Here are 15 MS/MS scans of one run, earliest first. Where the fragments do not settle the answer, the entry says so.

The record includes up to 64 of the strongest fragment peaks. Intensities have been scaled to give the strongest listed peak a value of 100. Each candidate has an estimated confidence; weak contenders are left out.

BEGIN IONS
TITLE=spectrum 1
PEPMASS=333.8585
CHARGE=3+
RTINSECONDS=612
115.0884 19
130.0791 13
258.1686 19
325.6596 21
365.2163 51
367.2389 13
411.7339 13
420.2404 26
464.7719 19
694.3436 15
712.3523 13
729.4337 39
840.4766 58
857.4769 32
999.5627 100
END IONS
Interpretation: AAQPLRSEK
ID confidence: probable
Elemental formula: C42H74N14O14
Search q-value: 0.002
Fragment matches:
* 729.4337 = y6+
* 365.2163 = y6++
* 857.4769 = y7+
* 464.7719 = y8++
* 420.2404 = y7-H2O++
* 115.0884 = a2+
* 999.5627 = parent+

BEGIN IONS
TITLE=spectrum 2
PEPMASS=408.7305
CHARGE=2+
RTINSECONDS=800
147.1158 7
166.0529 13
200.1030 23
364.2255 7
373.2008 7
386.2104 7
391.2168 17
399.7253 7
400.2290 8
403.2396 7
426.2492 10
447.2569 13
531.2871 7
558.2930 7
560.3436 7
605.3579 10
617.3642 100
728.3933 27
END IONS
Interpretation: AQGLSNVK
ID confidence: probable
Elemental formula: C34H61N11O12
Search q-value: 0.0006
Fragment matches:
* 447.2569 = y4+
* 560.3436 = y5+
* 617.3642 = y6+
* 200.1030 = b2+
* 728.3933 = y7-NH3+
* 399.7253 = parent-H2O++

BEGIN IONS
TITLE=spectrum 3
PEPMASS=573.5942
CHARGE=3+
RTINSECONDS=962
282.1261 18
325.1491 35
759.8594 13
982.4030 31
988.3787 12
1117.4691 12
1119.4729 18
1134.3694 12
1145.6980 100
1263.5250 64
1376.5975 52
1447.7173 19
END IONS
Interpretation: EAAALGSHGSC(cam)SSEVEK
ID confidence: probable
Elemental formula: C68H111N21O29S
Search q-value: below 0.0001
Fragment matches:
* 982.4030 = y9+
* 1119.4729 = y10+
* 1263.5250 = y12+
* 1376.5975 = y13+
* 759.8594 = y15++
* 325.1491 = b4-H2O+

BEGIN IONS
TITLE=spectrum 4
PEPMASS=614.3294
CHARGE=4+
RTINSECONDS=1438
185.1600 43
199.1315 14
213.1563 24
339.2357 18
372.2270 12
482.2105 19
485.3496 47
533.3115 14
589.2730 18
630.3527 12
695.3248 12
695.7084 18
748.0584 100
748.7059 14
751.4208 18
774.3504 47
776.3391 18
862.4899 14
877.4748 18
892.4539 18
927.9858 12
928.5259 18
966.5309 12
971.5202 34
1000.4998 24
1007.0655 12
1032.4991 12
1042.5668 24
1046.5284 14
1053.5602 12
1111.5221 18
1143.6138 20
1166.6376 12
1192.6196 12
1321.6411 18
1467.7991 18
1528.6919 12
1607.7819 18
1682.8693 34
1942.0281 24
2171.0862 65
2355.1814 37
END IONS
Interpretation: VLASAASTASKGEDLSSQHEPLKK
ID confidence: probable
Elemental formula: C104H176N30O38
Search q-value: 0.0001
Fragment matches:
* 485.3496 = y4+
* 966.5309 = y8+
* 1053.5602 = y9+
* 1166.6376 = y10+
* 1682.8693 = y15+
* 877.4748 = y16++
* 927.9858 = y17++
* 2171.0862 = y21+
* 748.0584 = y22+++
* 2355.1814 = y23+
* 213.1563 = b2+
* 862.4899 = y7-NH3+
* 339.2357 = internal PLK

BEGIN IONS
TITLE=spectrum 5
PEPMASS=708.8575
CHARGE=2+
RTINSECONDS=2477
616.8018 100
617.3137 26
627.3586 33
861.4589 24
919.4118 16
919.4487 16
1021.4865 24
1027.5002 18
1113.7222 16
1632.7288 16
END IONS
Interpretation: ALPNC(cam)SFPNLQR
ID confidence: probable
Elemental formula: C61H97N19O18S
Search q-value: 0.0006
Fragment matches:
* 627.3586 = y5+
* 861.4589 = y7+
* 1021.4865 = y8+
* 616.8018 = y10++

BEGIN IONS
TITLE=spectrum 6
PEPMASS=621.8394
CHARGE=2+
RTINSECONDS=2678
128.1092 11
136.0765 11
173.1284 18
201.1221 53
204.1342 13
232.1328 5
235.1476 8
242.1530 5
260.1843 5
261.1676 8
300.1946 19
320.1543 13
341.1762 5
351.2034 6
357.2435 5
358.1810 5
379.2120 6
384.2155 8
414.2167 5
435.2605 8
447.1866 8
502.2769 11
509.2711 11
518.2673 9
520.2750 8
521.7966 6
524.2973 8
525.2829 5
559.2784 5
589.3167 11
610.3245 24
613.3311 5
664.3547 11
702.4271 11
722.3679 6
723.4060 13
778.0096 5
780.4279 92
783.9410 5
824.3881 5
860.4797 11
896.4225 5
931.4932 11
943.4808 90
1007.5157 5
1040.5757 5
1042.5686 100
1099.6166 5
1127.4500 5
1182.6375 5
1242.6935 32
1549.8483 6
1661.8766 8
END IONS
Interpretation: TVVYGITTGFGK
ID confidence: secure
Elemental formula: C58H91N13O17
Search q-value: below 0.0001
Fragment matches:
* 204.1342 = y2+
* 351.2034 = y3+
* 509.2711 = y5+
* 610.3245 = y6+
* 723.4060 = y7+
* 780.4279 = y8+
* 943.4808 = y9+
* 1042.5686 = y10+
* 201.1221 = b2+
* 300.1946 = b3+
* 520.2750 = b5+
* 173.1284 = a2+
* 613.3311 = parent-NH3++
* 136.0765 = imm(Y)

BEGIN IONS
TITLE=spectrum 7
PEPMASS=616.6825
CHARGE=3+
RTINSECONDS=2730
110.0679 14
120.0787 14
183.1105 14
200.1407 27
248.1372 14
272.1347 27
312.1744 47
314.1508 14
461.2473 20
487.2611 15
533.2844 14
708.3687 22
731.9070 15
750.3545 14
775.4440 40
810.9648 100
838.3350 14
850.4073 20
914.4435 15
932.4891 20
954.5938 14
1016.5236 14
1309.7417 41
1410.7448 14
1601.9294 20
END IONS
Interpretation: NIASMVRPGGLLVIDHR
ID confidence: probable
Elemental formula: C80H138N26O22S
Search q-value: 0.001
Fragment matches:
* 312.1744 = y2+
* 731.9070 = y13++
* 775.4440 = y14++
* 810.9648 = y15++
* 200.1407 = a2+

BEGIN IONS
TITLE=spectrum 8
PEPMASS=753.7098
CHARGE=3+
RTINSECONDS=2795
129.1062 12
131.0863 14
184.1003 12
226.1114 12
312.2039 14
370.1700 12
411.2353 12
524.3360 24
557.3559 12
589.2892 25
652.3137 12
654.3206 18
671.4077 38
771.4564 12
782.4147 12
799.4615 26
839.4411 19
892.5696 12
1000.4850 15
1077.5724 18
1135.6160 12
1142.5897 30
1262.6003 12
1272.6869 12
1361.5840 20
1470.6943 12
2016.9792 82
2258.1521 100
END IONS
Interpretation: NKPDNGGFTSVDEVQFLVHR
ID confidence: probable
Elemental formula: C99H151N29O32
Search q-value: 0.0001
Fragment matches:
* 524.3360 = y4+
* 671.4077 = y5+
* 799.4615 = y6+
* 1142.5897 = y9+
* 2016.9792 = y18+
* 1361.5840 = b13+
* 1000.4850 = y18-NH3++
* 312.2039 = a3+

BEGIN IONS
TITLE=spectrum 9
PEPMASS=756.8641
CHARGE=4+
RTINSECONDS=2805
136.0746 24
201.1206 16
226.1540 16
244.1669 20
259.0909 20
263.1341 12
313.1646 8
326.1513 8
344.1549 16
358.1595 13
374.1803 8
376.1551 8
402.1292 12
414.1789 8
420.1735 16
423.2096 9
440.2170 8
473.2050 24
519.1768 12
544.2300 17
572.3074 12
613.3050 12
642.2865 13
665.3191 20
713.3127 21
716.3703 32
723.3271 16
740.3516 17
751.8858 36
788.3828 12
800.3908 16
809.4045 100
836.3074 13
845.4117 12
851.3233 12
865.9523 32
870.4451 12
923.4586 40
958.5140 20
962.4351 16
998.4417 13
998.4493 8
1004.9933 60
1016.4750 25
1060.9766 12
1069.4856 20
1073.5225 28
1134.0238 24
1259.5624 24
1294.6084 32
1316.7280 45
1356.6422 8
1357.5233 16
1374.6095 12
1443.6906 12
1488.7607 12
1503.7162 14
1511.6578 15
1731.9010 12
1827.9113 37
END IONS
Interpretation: VWTSGQVEEYDLDADDINSRVEMKPK
ID confidence: probable
Elemental formula: C130H202N34O47S
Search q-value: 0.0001
Fragment matches:
* 244.1669 = y2+
* 716.3703 = y12++
* 751.8858 = y13++
* 809.4045 = y14++
* 865.9523 = y15++
* 923.4586 = y16++
* 1004.9933 = y17++
* 1134.0238 = y19++
* 1016.4750 = b9+
* 226.1540 = y2-H2O+
* 800.3908 = y14-H2O++
* 1827.9113 = y16-H2O+
* 642.2865 = b6-NH3+
* 136.0746 = imm(Y)

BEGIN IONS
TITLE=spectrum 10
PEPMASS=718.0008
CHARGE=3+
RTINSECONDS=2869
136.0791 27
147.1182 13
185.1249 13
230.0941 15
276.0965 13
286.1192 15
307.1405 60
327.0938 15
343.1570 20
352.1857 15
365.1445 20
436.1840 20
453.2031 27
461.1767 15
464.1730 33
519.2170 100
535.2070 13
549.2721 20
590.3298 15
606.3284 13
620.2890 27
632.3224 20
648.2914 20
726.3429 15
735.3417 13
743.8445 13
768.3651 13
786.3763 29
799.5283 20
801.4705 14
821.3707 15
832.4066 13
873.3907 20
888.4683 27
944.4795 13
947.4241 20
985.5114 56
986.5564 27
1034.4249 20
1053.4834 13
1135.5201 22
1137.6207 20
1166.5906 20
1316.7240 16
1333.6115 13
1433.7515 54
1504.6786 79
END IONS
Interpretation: GGDYALAPGSQTSDLSLPDC(cam)K
ID confidence: probable
Elemental formula: C90H142N24O35S
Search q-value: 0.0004
Fragment matches:
* 307.1405 = y2+
* 519.2170 = y4+
* 832.4066 = y7+
* 1135.5201 = y10+
* 1504.6786 = y14+
* 464.1730 = b5+
* 648.2914 = b7+
* 743.8445 = y14-H2O++

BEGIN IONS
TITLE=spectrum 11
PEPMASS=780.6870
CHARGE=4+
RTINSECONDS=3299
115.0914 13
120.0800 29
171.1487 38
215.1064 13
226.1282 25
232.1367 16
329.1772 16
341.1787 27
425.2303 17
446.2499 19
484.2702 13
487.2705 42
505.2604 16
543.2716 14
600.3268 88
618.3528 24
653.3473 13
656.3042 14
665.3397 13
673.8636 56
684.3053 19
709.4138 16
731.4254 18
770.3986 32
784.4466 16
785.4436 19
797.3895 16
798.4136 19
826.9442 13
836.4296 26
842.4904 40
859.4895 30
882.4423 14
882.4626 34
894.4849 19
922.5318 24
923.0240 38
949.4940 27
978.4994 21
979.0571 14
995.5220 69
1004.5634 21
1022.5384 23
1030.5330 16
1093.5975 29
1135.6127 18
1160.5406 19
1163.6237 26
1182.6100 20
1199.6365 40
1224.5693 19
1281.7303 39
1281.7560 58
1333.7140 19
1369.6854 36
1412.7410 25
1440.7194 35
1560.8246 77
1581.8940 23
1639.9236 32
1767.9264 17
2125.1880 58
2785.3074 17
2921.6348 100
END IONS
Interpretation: VVLNDGHFIPALGFGTTVPDKVPKDELIK
ID confidence: probable
Elemental formula: C145H231N35O41
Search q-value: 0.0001
Fragment matches:
* 842.4904 = y7+
* 1281.7303 = y11+
* 1639.9236 = y15+
* 979.0571 = y18++
* 2125.1880 = y20+
* 2921.6348 = y27+
* 882.4423 = b8+
* 995.5220 = b9+
* 1163.6237 = b11+
* 1333.7140 = b13+
* 600.3268 = y5-NH3+
* 978.4994 = b9-NH3+
* 171.1487 = a2+
* 341.1787 = internal PDK
* 120.0800 = imm(F)

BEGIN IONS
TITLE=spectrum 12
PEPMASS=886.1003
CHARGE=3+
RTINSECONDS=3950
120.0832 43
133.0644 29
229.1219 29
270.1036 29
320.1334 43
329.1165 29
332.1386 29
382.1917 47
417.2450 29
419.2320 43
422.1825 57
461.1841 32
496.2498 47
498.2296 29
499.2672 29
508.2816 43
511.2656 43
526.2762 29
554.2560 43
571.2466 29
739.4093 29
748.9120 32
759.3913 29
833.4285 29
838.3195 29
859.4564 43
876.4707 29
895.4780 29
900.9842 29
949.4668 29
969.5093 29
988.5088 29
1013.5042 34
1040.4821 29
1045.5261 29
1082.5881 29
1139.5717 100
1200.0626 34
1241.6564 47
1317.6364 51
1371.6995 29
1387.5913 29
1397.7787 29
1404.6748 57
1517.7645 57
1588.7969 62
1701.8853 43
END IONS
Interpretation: SSGFDFSQVLALSGAGQQHGSVYWK
ID confidence: probable
Elemental formula: C120H174N32O37
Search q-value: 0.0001
Fragment matches:
* 496.2498 = y3+
* 1317.6364 = y12+
* 1404.6748 = y13+
* 1517.7645 = y14+
* 759.3913 = y14++
* 1588.7969 = y15+
* 1701.8853 = y16+
* 900.9842 = y17++
* 1139.5717 = y21++
* 120.0832 = imm(F)

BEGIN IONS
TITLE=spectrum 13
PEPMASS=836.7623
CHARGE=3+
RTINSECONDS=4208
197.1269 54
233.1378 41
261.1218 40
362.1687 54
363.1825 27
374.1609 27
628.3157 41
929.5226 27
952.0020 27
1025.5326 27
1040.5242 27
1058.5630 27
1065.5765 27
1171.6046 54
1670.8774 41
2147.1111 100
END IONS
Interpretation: M(ox)LTPFELVQFDIETAEPLRDK
ID confidence: probable
Elemental formula: C113H178N26O36S
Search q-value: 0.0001
Fragment matches:
* 929.5226 = y8+
* 1058.5630 = y9+
* 952.0020 = y16++
* 1025.5326 = y17++
* 2147.1111 = y18+
* 261.1218 = b2+
* 362.1687 = b3+
* 1040.5242 = y9-H2O+

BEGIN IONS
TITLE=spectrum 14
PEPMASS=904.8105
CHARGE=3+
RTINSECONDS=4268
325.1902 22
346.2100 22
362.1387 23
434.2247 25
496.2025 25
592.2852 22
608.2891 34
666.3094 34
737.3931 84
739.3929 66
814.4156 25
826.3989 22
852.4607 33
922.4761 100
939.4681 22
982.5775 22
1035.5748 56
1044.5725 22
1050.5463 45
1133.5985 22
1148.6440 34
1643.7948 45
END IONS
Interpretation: NPAETLLLSEPLNGDLLGQYSQLAR
ID confidence: uncertain
Fragment matches:
* 737.3931 = y6+
* 922.4761 = y8+
* 1035.5748 = y9+
* 1148.6440 = y10+
* 739.3929 = b7+
* 814.4156 = y15-NH3++
* 496.2025 = b5-NH3+
* 1050.5463 = b10-H2O+
* 325.1902 = internal PLN

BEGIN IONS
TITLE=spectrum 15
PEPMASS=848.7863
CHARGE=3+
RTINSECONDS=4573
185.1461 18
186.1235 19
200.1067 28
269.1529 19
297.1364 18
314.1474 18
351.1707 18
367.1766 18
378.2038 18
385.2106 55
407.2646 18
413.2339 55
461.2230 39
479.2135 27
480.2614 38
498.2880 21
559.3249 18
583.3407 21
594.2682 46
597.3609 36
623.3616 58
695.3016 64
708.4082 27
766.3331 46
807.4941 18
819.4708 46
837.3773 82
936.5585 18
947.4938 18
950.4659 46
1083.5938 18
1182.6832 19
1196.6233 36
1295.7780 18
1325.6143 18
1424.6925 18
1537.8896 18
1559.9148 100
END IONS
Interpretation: AQNVPLPVSTLVEFVIAATDC(cam)TAK
ID confidence: probable
Elemental formula: C113H186N28O36S
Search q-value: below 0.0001
Fragment matches:
* 695.3016 = y6+
* 766.3331 = y7+
* 837.3773 = y8+
* 950.4659 = y9+
* 1325.6143 = y12+
* 1424.6925 = y13+
* 200.1067 = b2+
* 314.1474 = b3+
* 623.3616 = b6+
* 819.4708 = b8+
* 461.2230 = y4-H2O+
* 385.2106 = internal PVST
* 407.2646 = internal VPLP
* 498.2880 = internal PVSTL
* 597.3609 = internal PVSTLV

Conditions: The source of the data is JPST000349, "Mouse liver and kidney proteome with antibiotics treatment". Species: Mus musculus. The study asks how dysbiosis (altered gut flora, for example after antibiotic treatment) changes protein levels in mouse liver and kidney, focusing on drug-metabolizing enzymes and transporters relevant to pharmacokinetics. Sample details: material: liver. The proteins underwent trypsin digestion. Instrument | TripleTOF 5600.